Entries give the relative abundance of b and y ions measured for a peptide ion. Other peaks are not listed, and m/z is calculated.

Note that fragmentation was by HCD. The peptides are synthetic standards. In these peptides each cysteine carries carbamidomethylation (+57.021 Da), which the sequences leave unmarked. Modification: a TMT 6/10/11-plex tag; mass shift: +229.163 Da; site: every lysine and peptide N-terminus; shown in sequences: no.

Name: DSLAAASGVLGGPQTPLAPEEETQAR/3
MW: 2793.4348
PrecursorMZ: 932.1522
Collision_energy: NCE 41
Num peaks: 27
175.119 350 y1+
246.156 100 y2+
345.197 290 b1+
374.215 60 y3+
432.229 270 b2+
475.262 210 y4+
480.225 50 y8++
545.313 519 b3+
604.305 170 y5+
616.350 999 b4+
620.812 30 y11++
687.387 919 b5+
733.348 190 y6+
758.425 579 b6+
845.457 350 b7+
862.390 80 y7+
902.478 879 b8+
959.443 839 y8+
1001.547 470 b9+
1030.480 270 y9+
1114.631 170 b10+
1143.564 100 y10+
1171.652 130 b11+
1228.673 110 b12+
1240.617 759 y11+
1341.664 70 y12+
1566.776 50 y14+

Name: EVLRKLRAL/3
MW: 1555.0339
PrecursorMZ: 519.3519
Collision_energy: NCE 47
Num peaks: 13
132.102 290 y1+
203.139 130 y2+
359.213 929 b1+
364.237 170 b4++
458.281 999 b2+
472.324 270 y4+
493.345 80 y6++
542.866 140 b5++
571.365 519 b3+
599.408 659 b6++
677.458 90 b7++
727.466 270 b4+
829.582 140 y5+

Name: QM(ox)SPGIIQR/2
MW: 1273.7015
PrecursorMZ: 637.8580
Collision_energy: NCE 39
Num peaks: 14
175.119 999 y1+
303.178 135 y2+
358.229 783 b1+
416.262 95 y3+
505.264 95 b2+
586.367 67 y5+
592.296 149 b3+
683.420 783 y6+
746.370 230 b5+
770.452 378 y7+
859.455 257 b6+
917.487 54 y8+
972.539 81 b7+
1100.597 40 b8+